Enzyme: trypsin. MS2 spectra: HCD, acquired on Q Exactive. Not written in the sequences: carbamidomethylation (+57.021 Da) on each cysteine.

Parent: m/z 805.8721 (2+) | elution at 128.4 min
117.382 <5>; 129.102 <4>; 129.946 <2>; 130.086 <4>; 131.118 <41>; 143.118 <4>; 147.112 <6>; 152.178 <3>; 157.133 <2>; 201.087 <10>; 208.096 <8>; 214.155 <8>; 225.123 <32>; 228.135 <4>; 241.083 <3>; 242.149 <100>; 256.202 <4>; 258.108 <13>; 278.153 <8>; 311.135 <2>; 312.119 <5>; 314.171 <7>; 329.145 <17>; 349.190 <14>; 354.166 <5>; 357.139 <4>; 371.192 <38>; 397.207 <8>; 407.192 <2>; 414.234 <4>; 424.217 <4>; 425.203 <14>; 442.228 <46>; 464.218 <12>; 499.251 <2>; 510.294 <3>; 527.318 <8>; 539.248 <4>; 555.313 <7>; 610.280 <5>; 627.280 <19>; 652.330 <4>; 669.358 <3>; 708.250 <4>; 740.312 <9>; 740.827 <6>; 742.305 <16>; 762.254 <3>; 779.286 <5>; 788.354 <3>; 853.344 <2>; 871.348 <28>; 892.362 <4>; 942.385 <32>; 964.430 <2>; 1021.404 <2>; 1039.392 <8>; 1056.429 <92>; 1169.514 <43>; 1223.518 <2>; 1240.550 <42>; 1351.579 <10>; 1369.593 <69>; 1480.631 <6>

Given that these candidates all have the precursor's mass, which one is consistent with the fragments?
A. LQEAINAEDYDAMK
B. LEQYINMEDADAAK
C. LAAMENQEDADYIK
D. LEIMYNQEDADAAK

The answer is A, LQEAINAEDYDAMK.

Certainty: 99%
Fragment matches: 129.102: y1-H2O; 130.086: y1-NH3; 147.112: y1; 201.087: internal-EA; 214.155: a2; 225.123: b2-NH3; 228.135: internal-IN; 242.149: b2; 258.108: internal-QE; 278.153: y2; 311.135: internal-QEA-H2O; 314.171: internal-EAI; 329.145: internal-QEA; 349.190: y3; 354.166: b3-NH3; 371.192: b3; 414.234: a4; 424.217: b4-H2O; 425.203: b4-NH3; 442.228: b4; 464.218: y4; 527.318: a5; 555.313: b5; 627.280: y5; 652.330: b6-NH3; 669.358: b6; 742.305: y6; 853.344: y7-H2O; 871.348: y7; 942.385: y8; 1056.429: y9; 1169.514: y10; 1223.518: y11-NH3; 1240.550: y11; 1351.579: y12-H2O; 1369.593: y12; 1480.631: y13-NH3